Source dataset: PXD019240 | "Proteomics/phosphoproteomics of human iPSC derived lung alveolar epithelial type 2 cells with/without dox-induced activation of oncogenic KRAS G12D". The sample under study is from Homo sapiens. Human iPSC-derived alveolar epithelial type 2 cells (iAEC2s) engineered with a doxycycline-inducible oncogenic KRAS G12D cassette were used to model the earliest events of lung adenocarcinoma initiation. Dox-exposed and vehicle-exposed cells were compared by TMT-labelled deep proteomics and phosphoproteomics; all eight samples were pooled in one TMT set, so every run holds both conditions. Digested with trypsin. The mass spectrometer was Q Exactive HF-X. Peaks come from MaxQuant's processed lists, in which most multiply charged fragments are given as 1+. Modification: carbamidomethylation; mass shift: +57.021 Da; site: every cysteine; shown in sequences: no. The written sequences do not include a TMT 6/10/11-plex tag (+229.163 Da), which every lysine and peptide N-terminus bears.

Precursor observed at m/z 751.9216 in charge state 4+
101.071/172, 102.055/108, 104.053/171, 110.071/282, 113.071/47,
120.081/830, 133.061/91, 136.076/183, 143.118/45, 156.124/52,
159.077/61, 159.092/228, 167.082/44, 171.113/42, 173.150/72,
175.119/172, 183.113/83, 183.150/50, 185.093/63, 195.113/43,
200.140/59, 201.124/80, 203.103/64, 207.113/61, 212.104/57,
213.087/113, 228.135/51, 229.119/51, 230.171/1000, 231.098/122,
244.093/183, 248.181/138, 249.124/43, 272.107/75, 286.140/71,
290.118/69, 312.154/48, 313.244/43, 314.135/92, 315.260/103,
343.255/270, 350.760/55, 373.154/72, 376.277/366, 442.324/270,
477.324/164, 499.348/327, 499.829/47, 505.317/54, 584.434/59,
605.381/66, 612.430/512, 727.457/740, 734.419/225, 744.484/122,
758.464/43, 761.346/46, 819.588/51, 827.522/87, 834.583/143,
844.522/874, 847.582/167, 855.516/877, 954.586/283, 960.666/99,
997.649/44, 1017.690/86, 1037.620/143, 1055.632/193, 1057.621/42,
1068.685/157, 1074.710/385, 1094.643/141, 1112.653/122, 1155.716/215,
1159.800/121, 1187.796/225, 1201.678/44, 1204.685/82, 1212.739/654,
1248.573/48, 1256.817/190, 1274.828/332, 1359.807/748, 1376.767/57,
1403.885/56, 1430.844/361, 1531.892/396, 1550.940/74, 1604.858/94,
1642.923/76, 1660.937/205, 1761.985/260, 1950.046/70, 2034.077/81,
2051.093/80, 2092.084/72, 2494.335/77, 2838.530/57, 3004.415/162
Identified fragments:
ion	m/z
y1	376.277
y2	477.324
y3	834.583
y4	997.649
y5	1068.685
y6	1155.716
y7	1212.739
y8	1359.807
y9	1430.844
y10	1531.892
y11	1660.937
y12	1761.985
y14	1950.046
y15	2051.093
b1	343.255
b2	442.324
b3	499.348
b4	612.430
b5	727.457
b6	855.516
b7	954.586
b8	1055.632
b9	1112.653
y11-H2O	1642.923
y15-NH3	2034.077
b8-H2O	1037.620
b9-H2O	1094.643
a1	315.260
a4	584.434
a6	827.522
internal GL-CO	143.118
internal TG	159.077
internal GL	171.113
internal VT-H2O	183.113
internal QV-CO	200.140
internal VT	201.124
internal TE-CO	203.103
internal TE-H2O	213.087
internal QV	228.135
internal LD	229.119
internal TE	231.098
internal DQ	244.093
internal TGM-H2O	272.107
internal GLD	286.140
internal TGM	290.118
immonium Q	101.071
immonium E	102.055
immonium M	104.053
immonium F	120.081
immonium Y	136.076
cleaved tag	230.171
Best match: IVGLDQVTGMTETAFGSAYKTK
P(correct): 99%
Alternative assignments: none close
Molecular formula: C126[13C]12H225N28[15N]3O40S
Precursor error: +0.4 ppm
Explained intensity: 67%
Stretches of unproven order: none